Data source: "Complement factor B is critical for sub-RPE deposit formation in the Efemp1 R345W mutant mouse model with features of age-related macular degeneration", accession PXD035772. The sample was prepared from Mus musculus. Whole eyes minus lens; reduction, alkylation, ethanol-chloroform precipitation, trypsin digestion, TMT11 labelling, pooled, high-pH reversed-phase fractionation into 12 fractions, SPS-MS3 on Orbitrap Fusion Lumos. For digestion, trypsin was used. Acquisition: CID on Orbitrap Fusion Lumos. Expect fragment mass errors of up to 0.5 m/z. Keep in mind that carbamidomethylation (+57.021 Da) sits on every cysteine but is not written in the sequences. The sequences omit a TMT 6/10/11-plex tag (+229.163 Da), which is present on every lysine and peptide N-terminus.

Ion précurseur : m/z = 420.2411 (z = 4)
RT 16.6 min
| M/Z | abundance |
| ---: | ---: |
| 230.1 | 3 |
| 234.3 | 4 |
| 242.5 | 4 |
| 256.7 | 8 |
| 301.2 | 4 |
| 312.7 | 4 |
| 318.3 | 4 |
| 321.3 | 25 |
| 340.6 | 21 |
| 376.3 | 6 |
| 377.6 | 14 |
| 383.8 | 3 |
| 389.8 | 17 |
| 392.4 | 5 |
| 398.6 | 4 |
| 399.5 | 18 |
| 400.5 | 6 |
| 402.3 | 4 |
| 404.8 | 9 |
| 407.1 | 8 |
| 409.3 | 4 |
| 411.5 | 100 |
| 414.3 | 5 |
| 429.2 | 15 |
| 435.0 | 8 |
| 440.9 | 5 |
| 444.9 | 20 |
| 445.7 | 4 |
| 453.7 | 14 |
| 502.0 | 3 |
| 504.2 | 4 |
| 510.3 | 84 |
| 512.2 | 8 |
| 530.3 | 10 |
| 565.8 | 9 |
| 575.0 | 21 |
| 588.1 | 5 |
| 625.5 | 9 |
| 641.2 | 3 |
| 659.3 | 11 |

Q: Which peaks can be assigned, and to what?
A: {"y1 +K": 376.3, "y2 +Q": 504.2, "y3^2 +H": 321.3, "y4^2 +H": 389.8, "y5^2 +Q": 453.7, "y6^2 +L": 510.3, "y6^3": 340.6, "y7^2 +E": 575.0, "y8^2 +T": 625.5, "b1 +A": 301.2, "b2 +Q": 429.2, "b3 +T": 530.3, "b4 +E": 659.3, "y7-H2O^2": 565.8, "b3-H2O": 512.2}

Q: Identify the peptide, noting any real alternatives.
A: AQTELQHHQK (99%)